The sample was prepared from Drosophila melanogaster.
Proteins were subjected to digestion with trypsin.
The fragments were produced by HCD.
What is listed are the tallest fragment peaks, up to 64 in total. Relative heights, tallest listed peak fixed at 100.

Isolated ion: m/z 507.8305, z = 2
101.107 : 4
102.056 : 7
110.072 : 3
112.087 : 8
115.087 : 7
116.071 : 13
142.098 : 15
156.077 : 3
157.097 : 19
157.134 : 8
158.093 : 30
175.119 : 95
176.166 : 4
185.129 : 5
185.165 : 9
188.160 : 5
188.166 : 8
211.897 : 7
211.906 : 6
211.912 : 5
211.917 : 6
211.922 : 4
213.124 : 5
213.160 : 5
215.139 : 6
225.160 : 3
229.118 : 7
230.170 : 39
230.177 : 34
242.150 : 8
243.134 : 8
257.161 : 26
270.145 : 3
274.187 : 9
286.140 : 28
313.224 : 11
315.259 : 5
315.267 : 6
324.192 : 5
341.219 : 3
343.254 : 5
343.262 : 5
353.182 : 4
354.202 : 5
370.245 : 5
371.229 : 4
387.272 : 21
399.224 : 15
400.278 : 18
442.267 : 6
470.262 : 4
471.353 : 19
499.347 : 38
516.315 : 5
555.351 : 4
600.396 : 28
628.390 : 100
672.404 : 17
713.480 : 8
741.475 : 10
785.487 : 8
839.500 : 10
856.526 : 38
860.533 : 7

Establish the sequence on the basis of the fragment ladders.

For the precursor at m/z 507.8305 in charge state 2+, the neutral mass is 1013.646 Da.

y ions read from the C-terminal end; the starting point is water plus a proton (19.018):
y1 175.119: +156.101 = R
y2 274.187: +99.068 = V
y3 387.272: +113.085 = L/I
y4 516.315: +129.043 = E
y ion 672.404: +156.089 = a gap consistent with R, or G + V
Remainder from the last y ion to MH+: 342.25 = L/I with the terminal +229.16

The b ladder begins at 1.007 (a proton) and is read from the N-terminus:
b1 343.254: +342.247 = L/I with the terminal +229.16
b2 400.278: +57.024 = G
b3 499.347: +99.069 = V
b4 628.390: +129.043 = E
b5 741.475: +113.085 = L/I
From: last b ion; to: whole peptide (MH+ - H2O); difference: 255.17 = a gap consistent with R + V

The peptide assignment is [TMT6plex]-LGVEIVR, for which the calculated mass is 1013.644 Da. Caveat: nothing in these steps tells L from I.

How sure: 99%
Assigned peaks: {"628.390": "b4+", "175.119": "y1+", "230.170": "tag ion", "499.347": "b3+", "158.093": "y1-NH3+", "600.396": "a4+", "286.140": "int(GVE)", "257.161": "y2-NH3+", "387.272": "y3+", "157.097": "int(GV)", "471.353": "a3+", "400.278": "b2+", "672.404": "y6+", "399.224": "int(GVEI)", "741.475": "b5+", "185.165": "int(IV-CO)", "274.187": "y2+", "243.134": "int(EI)", "112.087": "immonium R-NH3", "713.480": "a5+", "229.118": "int(VE)", "102.056": "immonium E", "215.139": "int(EI-CO)", "343.254": "b1+", "213.160": "int(IV)", "370.245": "y3-NH3+", "315.259": "a1+", "516.315": "y4+"}